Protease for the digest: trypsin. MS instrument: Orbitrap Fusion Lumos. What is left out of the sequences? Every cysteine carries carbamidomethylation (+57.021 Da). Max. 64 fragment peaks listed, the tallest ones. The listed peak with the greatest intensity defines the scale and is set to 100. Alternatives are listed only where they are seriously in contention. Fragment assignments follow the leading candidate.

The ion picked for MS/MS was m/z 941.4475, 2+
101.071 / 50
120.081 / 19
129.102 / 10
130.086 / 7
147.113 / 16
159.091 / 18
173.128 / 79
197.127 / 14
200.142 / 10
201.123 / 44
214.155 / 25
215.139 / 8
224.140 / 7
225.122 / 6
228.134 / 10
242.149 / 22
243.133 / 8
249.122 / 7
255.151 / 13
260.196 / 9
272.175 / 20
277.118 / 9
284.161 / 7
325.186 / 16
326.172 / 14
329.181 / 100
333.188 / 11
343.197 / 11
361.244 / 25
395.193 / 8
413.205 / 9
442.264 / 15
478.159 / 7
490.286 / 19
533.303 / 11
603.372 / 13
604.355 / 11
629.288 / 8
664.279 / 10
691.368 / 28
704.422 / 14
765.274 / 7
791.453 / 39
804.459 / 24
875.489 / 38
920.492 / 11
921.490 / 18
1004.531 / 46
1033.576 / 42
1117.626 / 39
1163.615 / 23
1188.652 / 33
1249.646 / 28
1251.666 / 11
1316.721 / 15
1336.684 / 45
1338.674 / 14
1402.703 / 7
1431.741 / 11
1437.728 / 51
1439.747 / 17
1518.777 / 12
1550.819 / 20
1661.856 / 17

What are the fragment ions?
333.19 y(3), 533.30 y(5), 691.37 y(7), 804.46 y(8), 875.49 y(9), 1004.53 y(10), 1117.63 y(11), 1188.65 y(12), 1316.72 y(13), 1431.74 y(14), 1518.78 y(15), 765.27 b(7), 329.18 int. ASLG, 343.20 int. ALSA, 478.16 int. M[+15.9949]SDQ, 101.07 imm(Q)

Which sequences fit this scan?
1. DTM[+15.9949]SDQALEALSASLGTR: 99%

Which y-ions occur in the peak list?
y3, y5, y7, y8, y9, y10, y11, y12, y13, y14 and y15.

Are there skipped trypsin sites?
There are none.

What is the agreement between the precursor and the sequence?
The m/z should be 941.4466 in theory, so the error is +1.0 ppm.